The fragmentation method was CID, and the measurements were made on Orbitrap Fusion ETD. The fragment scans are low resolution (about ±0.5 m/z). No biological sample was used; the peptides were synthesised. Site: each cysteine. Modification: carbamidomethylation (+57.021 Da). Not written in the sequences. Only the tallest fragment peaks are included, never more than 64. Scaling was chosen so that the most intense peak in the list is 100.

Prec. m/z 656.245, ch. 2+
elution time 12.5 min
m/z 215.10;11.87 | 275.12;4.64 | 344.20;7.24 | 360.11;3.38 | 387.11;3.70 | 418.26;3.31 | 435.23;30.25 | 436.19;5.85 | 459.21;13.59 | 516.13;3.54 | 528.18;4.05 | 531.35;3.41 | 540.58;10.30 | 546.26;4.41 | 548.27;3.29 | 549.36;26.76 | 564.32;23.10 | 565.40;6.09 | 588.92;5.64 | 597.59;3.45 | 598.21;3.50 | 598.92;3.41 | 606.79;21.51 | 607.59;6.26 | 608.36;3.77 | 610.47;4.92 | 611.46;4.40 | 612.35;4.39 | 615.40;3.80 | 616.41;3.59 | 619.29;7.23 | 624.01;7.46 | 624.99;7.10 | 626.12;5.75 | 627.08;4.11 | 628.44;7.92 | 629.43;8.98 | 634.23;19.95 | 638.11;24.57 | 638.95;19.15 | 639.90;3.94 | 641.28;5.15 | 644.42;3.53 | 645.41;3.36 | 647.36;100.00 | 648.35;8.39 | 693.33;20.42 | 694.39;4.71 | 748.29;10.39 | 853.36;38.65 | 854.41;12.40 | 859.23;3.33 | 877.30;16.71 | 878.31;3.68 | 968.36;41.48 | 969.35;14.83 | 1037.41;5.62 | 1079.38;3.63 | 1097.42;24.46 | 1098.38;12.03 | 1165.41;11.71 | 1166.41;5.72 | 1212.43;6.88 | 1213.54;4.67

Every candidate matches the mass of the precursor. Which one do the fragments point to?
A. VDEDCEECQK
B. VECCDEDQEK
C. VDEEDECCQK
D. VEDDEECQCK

A fits best.

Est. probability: 0.99
Annotation:
215.10 → b2
275.12 → y2
344.20 → b3
435.23 → y3
436.19 → y3+i
459.21 → b4
546.26 → y4-18
549.36 → y8(2+)
564.32 → y4
565.40 → y4+i
606.79 → y9(2+)
619.29 → b5
647.36 → parent-18(2+)
693.33 → y5
694.39 → y5+i
748.29 → b6
853.36 → y6
854.41 → y6+i
859.23 → b7-18
877.30 → b7
878.31 → b7+i
968.36 → y7
969.35 → y7+i
1037.41 → b8
1079.38 → y8-18
1097.42 → y8
1098.38 → y8+i
1165.41 → b9
1166.41 → b9+i
1212.43 → y9
1213.54 → y9+i